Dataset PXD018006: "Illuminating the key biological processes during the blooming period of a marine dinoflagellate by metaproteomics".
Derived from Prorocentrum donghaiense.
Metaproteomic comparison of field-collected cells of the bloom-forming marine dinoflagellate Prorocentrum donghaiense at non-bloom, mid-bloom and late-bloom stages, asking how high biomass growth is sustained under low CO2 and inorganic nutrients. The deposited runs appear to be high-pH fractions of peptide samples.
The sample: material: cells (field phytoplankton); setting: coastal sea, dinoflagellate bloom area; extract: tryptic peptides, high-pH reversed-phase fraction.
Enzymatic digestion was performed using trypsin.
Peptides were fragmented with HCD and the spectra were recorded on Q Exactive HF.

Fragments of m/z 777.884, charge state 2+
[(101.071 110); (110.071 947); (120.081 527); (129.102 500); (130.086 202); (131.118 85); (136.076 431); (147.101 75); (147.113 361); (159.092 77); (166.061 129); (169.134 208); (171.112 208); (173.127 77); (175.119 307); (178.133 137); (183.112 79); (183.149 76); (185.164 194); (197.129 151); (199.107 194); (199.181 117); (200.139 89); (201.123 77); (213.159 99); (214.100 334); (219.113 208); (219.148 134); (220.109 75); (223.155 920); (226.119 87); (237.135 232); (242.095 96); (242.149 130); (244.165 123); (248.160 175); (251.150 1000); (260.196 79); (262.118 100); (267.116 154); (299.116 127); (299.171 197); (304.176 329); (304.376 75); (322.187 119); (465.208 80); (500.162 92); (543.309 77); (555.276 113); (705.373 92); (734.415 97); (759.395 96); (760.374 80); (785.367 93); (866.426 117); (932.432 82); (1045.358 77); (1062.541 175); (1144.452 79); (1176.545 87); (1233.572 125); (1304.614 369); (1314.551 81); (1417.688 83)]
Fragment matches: none made
Ranking: no peptide assigned